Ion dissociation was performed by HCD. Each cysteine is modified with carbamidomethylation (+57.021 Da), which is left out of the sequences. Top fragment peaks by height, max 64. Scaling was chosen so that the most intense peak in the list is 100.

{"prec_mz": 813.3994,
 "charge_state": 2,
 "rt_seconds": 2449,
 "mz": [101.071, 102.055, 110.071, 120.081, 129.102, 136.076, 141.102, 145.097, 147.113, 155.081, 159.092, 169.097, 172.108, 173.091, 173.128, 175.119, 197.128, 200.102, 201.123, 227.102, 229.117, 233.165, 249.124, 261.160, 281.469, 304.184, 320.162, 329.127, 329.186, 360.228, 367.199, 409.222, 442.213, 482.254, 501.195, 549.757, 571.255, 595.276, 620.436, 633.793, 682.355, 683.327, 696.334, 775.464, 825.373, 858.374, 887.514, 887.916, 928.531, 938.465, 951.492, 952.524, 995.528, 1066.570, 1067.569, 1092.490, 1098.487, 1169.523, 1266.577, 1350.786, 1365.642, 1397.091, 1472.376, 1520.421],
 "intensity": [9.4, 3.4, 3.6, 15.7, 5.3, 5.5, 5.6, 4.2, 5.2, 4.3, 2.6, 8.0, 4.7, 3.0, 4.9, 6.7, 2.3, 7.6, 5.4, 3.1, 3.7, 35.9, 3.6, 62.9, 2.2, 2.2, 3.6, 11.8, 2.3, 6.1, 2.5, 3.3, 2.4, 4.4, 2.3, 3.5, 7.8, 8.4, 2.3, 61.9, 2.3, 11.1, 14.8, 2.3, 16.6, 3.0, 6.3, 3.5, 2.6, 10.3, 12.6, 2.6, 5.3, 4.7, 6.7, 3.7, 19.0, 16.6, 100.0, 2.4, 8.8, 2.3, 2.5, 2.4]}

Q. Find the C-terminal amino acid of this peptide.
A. Arginine (R).

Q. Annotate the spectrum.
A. 102.055 = immonium E, 120.081 = immonium F, 136.076 = immonium Y, 141.102 = int PA-CO, 169.097 = int PA, 175.119 = y1, 197.128 = int VP, 233.165 = a2, 261.160 = b2, 329.127 = int PAC, 360.228 = b3, 409.222 = y3, 442.213 = int PACL, 571.255 = int PACLE, 633.793 = y11 2+, 683.327 = y12 2+, 696.334 = y6, 825.373 = y7, 938.465 = y8, 1098.487 = y9, 1169.523 = y10, 1266.577 = y11, 1365.642 = y12

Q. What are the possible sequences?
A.
1) LFVPACLETGEYAR: firm, 99%

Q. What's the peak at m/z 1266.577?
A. The peak at m/z 1266.577 is y11: the last 11 residues (PACLETGEYAR), charge 1+.

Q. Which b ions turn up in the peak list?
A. b2 and b3.